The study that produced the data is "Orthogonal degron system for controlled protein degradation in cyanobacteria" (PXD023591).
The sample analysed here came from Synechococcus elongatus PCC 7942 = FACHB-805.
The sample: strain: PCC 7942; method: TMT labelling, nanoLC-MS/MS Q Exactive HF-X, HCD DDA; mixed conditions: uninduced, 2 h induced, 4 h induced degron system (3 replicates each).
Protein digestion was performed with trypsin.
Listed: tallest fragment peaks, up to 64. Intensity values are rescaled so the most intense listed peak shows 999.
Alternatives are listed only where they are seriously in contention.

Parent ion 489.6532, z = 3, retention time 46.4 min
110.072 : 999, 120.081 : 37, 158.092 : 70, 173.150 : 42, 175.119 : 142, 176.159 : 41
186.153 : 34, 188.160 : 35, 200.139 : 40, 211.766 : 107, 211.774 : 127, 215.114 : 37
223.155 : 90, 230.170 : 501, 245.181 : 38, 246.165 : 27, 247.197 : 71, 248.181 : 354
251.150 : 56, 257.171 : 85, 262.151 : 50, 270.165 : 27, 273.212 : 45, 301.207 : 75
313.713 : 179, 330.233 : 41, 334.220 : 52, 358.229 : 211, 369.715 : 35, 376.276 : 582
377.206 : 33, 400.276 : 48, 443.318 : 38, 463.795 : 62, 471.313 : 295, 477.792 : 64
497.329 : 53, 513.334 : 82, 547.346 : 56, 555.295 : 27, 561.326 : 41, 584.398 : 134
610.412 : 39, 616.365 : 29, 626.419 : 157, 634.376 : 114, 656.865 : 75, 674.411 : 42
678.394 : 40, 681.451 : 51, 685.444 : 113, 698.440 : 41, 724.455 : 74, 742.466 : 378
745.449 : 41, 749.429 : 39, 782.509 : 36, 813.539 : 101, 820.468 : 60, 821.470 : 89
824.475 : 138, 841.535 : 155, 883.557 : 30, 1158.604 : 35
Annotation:
- y1, 376.276
- y2²⁺, 245.181
- y3, 626.419
- y3²⁺, 313.713
- y5, 782.509
- y6, 883.557
- b1, 358.229
- b2, 471.313
- b3, 584.398
- b4, 685.444
- b5, 742.466
- b6, 841.535
- b5-H2O, 724.455
- a1, 330.233
- a2, 443.318
- a6, 813.539
- int. HL-CO, 223.155
- int. HL, 251.150
- Imm-H, 110.072
- intact tag, 230.170
Interpretation: (tmt)-QILTGVHLK(tmt)
Confidence: near certain
Mods: a TMT 6/10/11-plex tag on the N-terminus and a TMT 6/10/11-plex tag on K9
Monoisotopic mass: 1465.9386 Da
Intensity explained: 60%
Backbone bonds with an ion: 8 of 8
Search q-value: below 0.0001
Observed mass: 1465.938 Da